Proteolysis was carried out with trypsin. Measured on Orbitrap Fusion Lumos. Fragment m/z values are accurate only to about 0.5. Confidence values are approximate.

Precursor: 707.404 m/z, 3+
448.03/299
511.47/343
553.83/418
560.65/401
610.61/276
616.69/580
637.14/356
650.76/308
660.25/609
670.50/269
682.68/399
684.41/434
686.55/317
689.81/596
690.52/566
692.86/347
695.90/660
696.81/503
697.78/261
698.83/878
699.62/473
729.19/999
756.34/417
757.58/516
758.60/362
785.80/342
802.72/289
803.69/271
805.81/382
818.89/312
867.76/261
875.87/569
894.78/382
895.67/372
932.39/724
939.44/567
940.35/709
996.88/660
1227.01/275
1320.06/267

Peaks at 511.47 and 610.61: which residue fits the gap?
Taking the difference yields 99.14, in agreement with valine (V), residue mass 99.07.

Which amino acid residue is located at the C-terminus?
That is lysine (K).

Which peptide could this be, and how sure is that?
KEIGGFAVPDVLHFVPGLPK
Probability: 99%

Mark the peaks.
y18^2+ 932.39
y19^2+ 996.88
y12^2+ 660.25
y17^2+ 875.87
b18^2+ 939.44
y7 757.58
y10^2+ 553.83
b14^2+ 756.34
b13^2+ 682.68
b15^2+ 805.81
y5 511.47
y15^2+ 818.89
y8^2+ 448.03
b8 802.72
y6 610.61

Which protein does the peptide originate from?
Acetyl-coenzyme A synthetase (SELMODRAFT_441876, D8RNC6), residues 640 to 659 (not unique: other genes encoding it, 1).

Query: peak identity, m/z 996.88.
The peak at m/z 996.88 comes from y19^2+, that is, the last 19 residues (EIGGFAVPDVLHFVPGLPK), charge 2+.

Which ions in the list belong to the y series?
y5, y6, y7, y8, y10, y12, y15, y17, y18 and y19.